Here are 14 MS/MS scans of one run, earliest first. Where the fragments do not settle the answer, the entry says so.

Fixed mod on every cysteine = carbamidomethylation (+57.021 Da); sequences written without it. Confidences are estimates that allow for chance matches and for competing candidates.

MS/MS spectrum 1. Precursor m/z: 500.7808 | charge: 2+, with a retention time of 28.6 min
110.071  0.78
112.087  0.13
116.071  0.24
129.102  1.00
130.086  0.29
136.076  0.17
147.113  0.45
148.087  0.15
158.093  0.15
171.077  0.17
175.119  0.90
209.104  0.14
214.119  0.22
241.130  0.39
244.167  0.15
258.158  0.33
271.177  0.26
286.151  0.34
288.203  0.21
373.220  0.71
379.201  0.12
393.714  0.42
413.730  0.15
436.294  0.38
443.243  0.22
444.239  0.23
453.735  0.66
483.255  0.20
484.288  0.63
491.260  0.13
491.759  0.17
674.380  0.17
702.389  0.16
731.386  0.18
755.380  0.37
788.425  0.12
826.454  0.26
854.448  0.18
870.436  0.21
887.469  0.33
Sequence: LGQGRENVK
Estimated confidence: very strong
Lower-ranked matches: none in contention
Mods: none; Elemental formula: C41H73N15O14; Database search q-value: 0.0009
Assignments: 129.10 is y1-H2O, 147.11 is y1, 755.38 is b7, 887.47 is y8, 130.09 is y1-NH3, 826.45 is a8, 271.18 is a3, 444.24 is y8++, 870.44 is y8-NH3, 854.45 is b8, 702.39 is y6, 112.09 is imm. R-NH3

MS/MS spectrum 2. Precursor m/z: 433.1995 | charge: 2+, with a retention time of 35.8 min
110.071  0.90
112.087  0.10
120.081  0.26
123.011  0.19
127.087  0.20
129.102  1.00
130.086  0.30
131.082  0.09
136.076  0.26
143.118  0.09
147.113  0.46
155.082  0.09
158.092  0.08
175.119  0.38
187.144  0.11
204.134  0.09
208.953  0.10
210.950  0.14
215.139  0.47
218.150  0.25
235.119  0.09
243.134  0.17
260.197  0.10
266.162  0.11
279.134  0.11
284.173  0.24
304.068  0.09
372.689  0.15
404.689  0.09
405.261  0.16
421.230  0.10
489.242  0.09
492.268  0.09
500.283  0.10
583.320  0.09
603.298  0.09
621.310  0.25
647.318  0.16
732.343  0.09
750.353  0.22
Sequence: GPM[Oxidation]M[Oxidation]LER
Estimated confidence: strong
Lower-ranked matches: none in contention
Mods: oxidation on M3 and oxidation on M4; Elemental formula: C34H60N10O12S2; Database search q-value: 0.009
Assignments: 175.12 is y1, 127.09 is a2, 647.32 is y5-CH4SO, 372.69 is y6-CH4SO++, 112.09 is imm. R-NH3, 500.28 is y4-CH4SO, 155.08 is b2, 404.69 is y6++, 158.09 is y1-NH3

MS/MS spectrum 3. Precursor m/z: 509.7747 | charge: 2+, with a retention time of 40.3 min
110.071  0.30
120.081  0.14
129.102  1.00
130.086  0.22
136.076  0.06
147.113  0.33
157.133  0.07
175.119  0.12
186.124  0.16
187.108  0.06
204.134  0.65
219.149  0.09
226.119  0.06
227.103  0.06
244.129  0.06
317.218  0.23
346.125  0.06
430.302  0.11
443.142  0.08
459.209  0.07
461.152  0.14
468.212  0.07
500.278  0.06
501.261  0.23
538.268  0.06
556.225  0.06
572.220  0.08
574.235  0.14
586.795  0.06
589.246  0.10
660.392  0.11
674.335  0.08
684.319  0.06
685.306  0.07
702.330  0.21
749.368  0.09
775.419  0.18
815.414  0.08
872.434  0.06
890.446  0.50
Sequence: KDDTELLGK
Estimated confidence: very strong
Lower-ranked matches: none in contention
Mods: none; Elemental formula: C43H75N11O17; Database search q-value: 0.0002
Assignments: 129.10 is y1-H2O, 204.13 is y2, 890.45 is y8, 147.11 is y1, 317.22 is y3, 501.26 is parent-NH3++, 130.09 is y1-NH3, 702.33 is b6, 775.42 is y7, 186.12 is y2-H2O, 461.15 is int(DDTE), 660.39 is y6, 430.30 is y4, 589.25 is b5, 815.41 is b7, 674.34 is a6, 572.22 is b5-NH3, 459.21 is int(DTEL), 685.31 is b6-NH3, 244.13 is b2, 346.13 is int(DTE), 226.12 is b2-H2O, 872.43 is b8, 684.32 is b6-H2O, 227.10 is b2-NH3, 187.11 is y2-NH3

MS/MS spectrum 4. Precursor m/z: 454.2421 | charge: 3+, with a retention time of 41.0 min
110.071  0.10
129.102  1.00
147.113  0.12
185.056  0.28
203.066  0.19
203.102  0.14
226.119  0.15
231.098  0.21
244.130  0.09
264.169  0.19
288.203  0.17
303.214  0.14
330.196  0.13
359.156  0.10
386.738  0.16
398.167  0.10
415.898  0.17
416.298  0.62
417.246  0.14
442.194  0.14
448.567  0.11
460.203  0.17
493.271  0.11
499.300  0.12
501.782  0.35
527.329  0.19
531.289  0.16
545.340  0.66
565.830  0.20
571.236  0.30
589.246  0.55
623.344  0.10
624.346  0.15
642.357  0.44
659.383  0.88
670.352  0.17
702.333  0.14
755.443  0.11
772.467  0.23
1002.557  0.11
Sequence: DDKTELNELRK
Estimated confidence: very strong
Lower-ranked matches: none in contention
Mods: none; Elemental formula: C56H97N17O22; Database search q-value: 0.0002
Assignments: 129.10 is y1-H2O, 659.38 is y5, 545.34 is y4, 416.30 is y3, 589.25 is b5, 642.36 is y5-NH3, 501.78 is y8++, 571.24 is b5-H2O, 772.47 is y6, 231.10 is int(TE), 565.83 is y9++, 527.33 is y4-H2O, 203.07 is a2, 264.17 is y4-H2O++, 460.20 is b4, 415.90 is y10+++, 386.74 is y6++, 303.21 is y2, 203.10 is int(TE-CO), 442.19 is b4-H2O, 702.33 is b6, 330.20 is y5++, 147.11 is y1, 755.44 is y6-NH3, 493.27 is y8-NH3++, 1002.56 is y8, 448.57 is parent-NH3+++, 623.34 is y10++, 359.16 is b3, 244.13 is int(DK)

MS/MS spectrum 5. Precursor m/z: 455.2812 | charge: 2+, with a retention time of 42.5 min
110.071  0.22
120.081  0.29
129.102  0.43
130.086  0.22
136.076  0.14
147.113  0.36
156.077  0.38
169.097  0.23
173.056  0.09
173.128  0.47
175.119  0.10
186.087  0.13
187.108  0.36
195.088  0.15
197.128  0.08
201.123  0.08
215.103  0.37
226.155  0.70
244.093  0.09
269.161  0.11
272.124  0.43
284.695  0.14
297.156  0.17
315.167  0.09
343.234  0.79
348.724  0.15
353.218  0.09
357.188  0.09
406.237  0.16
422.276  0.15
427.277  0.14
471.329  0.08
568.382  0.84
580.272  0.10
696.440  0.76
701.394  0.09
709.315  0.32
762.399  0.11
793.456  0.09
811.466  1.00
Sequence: GHIALATVK
Estimated confidence: strong
Lower-ranked matches: none in contention
Mods: none; Elemental formula: C41H72N12O11; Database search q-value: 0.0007
Assignments: 129.10 is y1-H2O, 147.11 is y1, 130.09 is y1-NH3, 110.07 is imm. H, 195.09 is b2, 201.12 is y4-NH3++

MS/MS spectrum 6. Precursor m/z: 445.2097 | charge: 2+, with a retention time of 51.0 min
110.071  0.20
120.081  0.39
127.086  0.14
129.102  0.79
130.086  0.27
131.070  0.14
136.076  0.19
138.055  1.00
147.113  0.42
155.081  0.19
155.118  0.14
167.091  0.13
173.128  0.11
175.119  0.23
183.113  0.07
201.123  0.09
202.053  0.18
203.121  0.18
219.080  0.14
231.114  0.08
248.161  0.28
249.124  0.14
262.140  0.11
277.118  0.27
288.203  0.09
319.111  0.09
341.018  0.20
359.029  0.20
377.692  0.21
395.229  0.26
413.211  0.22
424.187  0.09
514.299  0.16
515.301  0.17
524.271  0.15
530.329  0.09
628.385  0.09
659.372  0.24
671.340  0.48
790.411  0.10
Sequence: AM[Oxidation]FEFTK
Estimated confidence: very strong
Lower-ranked matches: none in contention
Mods: oxidation on M2; Elemental formula: C41H60N8O12S; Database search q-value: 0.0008
Assignments: 129.10 is y1-H2O, 671.34 is y5, 147.11 is y1, 120.08 is imm. F, 248.16 is y2, 130.09 is y1-NH3, 395.23 is y3, 413.21 is parent-CH4SO++, 155.08 is b2-CH4SO, 524.27 is y4, 219.08 is b2, 424.19 is int(FEF)

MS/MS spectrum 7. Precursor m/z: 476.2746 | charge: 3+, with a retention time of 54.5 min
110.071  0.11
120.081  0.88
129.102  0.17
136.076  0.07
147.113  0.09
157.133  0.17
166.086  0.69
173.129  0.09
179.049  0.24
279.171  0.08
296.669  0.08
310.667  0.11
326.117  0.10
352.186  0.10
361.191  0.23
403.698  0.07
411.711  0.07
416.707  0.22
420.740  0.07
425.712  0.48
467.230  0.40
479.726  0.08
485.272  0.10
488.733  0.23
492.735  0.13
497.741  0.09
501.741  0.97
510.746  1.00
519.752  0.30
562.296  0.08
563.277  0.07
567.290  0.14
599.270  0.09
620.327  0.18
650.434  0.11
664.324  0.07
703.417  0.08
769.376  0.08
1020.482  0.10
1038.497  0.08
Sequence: KQTLIINMPGSPK
Estimated confidence: weak
Lower-ranked matches: none in contention
Assignments: 120.08 is b2-H2O++, 129.10 is y1-H2O, 485.27 is y5, 147.11 is y1

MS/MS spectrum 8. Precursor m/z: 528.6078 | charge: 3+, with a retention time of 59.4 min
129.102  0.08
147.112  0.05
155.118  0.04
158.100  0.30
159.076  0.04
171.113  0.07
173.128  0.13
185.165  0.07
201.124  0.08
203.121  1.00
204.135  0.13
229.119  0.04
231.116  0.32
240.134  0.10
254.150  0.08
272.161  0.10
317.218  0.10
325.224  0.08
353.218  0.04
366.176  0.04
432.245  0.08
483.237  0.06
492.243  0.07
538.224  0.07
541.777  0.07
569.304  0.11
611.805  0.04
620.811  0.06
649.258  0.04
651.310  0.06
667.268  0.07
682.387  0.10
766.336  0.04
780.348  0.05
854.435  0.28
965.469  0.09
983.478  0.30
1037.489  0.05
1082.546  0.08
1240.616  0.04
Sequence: MVLGTVEGDLHDIGK
Estimated confidence: very strong
Lower-ranked matches: none in contention
Mods: none; Elemental formula: C68H114N18O23S; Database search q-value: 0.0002
Assignments: 203.12 is a2, 231.12 is b2, 983.48 is y9, 854.44 is y8, 204.14 is y2, 173.13 is int(TV-CO), 569.30 is y5, 682.39 is y6, 317.22 is y3, 272.16 is int(LGT), 965.47 is y9-H2O, 254.15 is int(LGT-H2O), 432.25 is y4, 201.12 is int(TV), 1082.55 is y10, 129.10 is y1-H2O, 492.24 is y9++, 541.78 is y10++, 171.11 is int(LG), 620.81 is y12++, 483.24 is y9-H2O++, 147.11 is y1, 229.12 is int(VE), 611.81 is y12-H2O++, 1240.62 is y12, 159.08 is int(GT), 366.18 is int(DLH)

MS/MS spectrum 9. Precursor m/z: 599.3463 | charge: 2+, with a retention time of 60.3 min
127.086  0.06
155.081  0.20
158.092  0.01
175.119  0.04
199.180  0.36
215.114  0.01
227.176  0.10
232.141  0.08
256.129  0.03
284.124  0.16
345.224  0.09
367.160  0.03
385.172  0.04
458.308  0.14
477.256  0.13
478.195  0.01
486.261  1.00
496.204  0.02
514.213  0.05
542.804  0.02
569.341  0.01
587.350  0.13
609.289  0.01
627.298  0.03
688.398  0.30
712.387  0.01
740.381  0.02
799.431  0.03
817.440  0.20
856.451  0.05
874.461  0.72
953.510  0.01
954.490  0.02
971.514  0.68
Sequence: LLPGETELLGR
Estimated confidence: very strong
Lower-ranked matches: none in contention
Mods: none; Elemental formula: C53H92N14O17; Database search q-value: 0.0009
Assignments: 486.26 is y9++, 874.46 is y8, 971.51 is y9, 199.18 is a2, 688.40 is y6, 817.44 is y7, 155.08 is int(PG), 284.12 is int(PGE), 458.31 is y4, 587.35 is y5, 477.26 is y9-H2O++, 227.18 is b2, 345.22 is y3, 232.14 is y2, 127.09 is int(PG-CO), 856.45 is y8-H2O, 514.21 is int(PGETE), 385.17 is int(PGET), 175.12 is y1, 627.30 is int(PGETEL), 799.43 is y7-H2O, 740.38 is b7, 954.49 is y9-NH3, 542.80 is y10++, 953.51 is y9-H2O, 569.34 is y5-H2O, 215.11 is y2-NH3, 158.09 is y1-NH3, 712.39 is a7

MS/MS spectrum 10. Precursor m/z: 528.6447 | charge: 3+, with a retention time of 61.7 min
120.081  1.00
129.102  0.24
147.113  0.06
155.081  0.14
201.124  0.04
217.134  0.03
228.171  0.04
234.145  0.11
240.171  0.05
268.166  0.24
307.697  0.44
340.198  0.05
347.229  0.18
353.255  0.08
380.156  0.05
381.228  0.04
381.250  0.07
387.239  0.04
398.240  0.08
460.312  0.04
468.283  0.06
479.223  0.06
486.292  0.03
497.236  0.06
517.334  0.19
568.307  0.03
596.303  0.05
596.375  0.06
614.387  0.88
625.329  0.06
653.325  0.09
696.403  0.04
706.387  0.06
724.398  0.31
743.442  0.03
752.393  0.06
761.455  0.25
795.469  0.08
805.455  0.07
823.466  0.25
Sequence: VKVEGPGGVFPGILSK
Estimated confidence: very strong
Lower-ranked matches: none in contention
Mods: none; Elemental formula: C74H122N18O20; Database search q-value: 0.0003
Assignments: 120.08 is imm. F, 614.39 is y6, 307.70 is y6++, 724.40 is b8, 823.47 is b9, 761.46 is y7, 268.17 is int(PGI), 129.10 is y1-H2O, 517.33 is y5, 347.23 is y3, 155.08 is int(GP), 234.15 is y2, 795.47 is a9, 381.25 is int(PGIL), 805.46 is b9-H2O, 706.39 is b8-H2O, 468.28 is int(PGILS), 596.38 is y6-H2O, 147.11 is y1, 381.23 is y7++, 460.31 is y4, 228.17 is b2, 201.12 is int(LS), 696.40 is a8, 743.44 is y7-H2O

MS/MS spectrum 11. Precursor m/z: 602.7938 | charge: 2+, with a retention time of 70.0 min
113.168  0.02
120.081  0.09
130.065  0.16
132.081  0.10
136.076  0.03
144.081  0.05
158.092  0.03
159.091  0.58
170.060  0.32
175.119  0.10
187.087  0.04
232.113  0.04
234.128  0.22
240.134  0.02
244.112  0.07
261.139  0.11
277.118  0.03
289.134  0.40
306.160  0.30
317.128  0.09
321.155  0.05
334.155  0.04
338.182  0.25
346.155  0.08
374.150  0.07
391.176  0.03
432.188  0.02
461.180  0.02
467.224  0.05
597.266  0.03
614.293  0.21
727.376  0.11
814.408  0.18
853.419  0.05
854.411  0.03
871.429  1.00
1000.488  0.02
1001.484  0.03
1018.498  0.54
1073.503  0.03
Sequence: WFGSIFEYR
Estimated confidence: very strong
Lower-ranked matches: none in contention
Mods: none; Elemental formula: C60H77N13O14; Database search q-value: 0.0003
Assignments: 871.43 is y7, 159.09 is imm. W, 1018.50 is y8, 306.16 is a2, 338.18 is y2, 614.29 is y4, 814.41 is y6, 727.38 is y5, 175.12 is y1, 120.08 is imm. F, 467.22 is y3, 321.16 is y2-NH3, 853.42 is y7-H2O, 334.16 is b2, 597.27 is y4-NH3, 854.41 is y7-NH3, 277.12 is int(FE), 136.08 is imm. Y, 391.18 is b3, 158.09 is y1-NH3, 1000.49 is y8-H2O

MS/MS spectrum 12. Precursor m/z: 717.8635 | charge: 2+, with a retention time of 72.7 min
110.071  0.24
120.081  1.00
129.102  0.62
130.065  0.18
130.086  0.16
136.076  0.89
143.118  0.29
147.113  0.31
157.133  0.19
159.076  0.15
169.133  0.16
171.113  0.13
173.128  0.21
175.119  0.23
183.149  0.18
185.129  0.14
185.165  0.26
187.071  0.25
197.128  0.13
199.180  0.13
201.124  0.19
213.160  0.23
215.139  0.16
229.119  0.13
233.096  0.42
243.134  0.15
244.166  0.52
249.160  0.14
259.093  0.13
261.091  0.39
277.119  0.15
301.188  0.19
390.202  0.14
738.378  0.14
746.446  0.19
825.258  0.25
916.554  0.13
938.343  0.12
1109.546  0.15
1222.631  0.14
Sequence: MEEEGIFELLPK
Estimated confidence: strong
Lower-ranked matches: none in contention
Mods: none; Elemental formula: C65H103N13O21S; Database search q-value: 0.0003
Assignments: 120.08 is imm. F, 129.10 is y1-H2O, 244.17 is y2, 233.10 is a2, 261.09 is b2, 147.11 is y1, 746.45 is y6, 130.09 is y1-NH3, 390.20 is int(IFE), 916.55 is y8

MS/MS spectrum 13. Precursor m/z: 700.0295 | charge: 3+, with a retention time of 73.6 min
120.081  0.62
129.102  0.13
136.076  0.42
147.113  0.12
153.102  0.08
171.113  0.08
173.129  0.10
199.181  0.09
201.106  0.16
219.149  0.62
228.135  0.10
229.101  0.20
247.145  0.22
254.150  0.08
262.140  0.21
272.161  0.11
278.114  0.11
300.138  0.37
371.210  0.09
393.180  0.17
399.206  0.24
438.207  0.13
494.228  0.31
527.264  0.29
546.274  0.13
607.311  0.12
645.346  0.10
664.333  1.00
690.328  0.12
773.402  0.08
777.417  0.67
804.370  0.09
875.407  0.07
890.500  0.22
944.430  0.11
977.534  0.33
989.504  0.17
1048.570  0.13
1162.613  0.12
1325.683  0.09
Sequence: VFPMAVQYNASLIGLTMDK
Estimated confidence: very strong
Lower-ranked matches: none in contention
Mods: none; Elemental formula: C95H152N22O27S2; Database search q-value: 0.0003
Assignments: 664.33 is y6, 777.42 is y7, 219.15 is a2, 120.08 is imm. F, 136.08 is imm. Y, 300.14 is int(PMA), 977.53 is y9, 494.23 is y4, 527.26 is int(PMAVQ), 399.21 is int(PMAV), 247.15 is b2, 890.50 is y8, 262.14 is y2, 229.10 is int(PM), 393.18 is y3, 201.11 is int(PM-CO), 129.10 is y1-H2O, 1048.57 is y10, 546.27 is b5, 607.31 is y5, 147.11 is y1, 690.33 is int(PMAVQY), 1162.61 is y11, 272.16 is int(ASL), 278.11 is int(YN), 228.14 is int(VQ), 645.35 is b6, 1325.68 is y12, 171.11 is int(AV), 773.40 is b7, 254.15 is int(ASL-H2O)

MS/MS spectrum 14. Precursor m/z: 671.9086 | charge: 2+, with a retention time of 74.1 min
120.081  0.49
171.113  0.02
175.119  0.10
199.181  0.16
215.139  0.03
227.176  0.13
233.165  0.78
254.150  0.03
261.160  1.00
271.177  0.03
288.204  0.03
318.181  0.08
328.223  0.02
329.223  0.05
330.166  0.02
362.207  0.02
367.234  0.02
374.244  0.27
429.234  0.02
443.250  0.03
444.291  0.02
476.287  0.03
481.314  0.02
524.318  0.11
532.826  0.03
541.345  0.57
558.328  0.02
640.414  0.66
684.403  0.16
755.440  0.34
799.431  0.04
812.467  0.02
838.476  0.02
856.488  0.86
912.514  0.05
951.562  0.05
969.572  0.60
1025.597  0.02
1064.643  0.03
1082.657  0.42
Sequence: FLLLTDVPGVLR
Estimated confidence: very strong
Lower-ranked matches: none in contention
Mods: none; Elemental formula: C64H107N15O16; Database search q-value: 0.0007
Assignments: 261.16 is b2, 856.49 is y8, 233.17 is a2, 640.41 is y6, 969.57 is y9, 541.35 is y5, 120.08 is imm. F, 1082.66 is y10, 755.44 is y7, 374.24 is b3, 199.18 is int(LL-CO), 227.18 is int(LL), 524.32 is y5-NH3, 175.12 is y1, 951.56 is y9-H2O, 1064.64 is y10-H2O, 215.14 is int(LT), 443.25 is int(LLTD), 271.18 is y2-NH3, 288.20 is y2, 254.15 is int(VPG), 476.29 is y9-H2O++, 532.83 is y10-H2O++, 444.29 is y4, 838.48 is y8-H2O, 328.22 is int(LLT), 330.17 is int(LTD), 429.23 is int(LTDV), 367.23 is int(PGVL)

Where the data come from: The proteins were cleaved with trypsin. MS/MS on Orbitrap Exploris 480, fragmentation by HCD.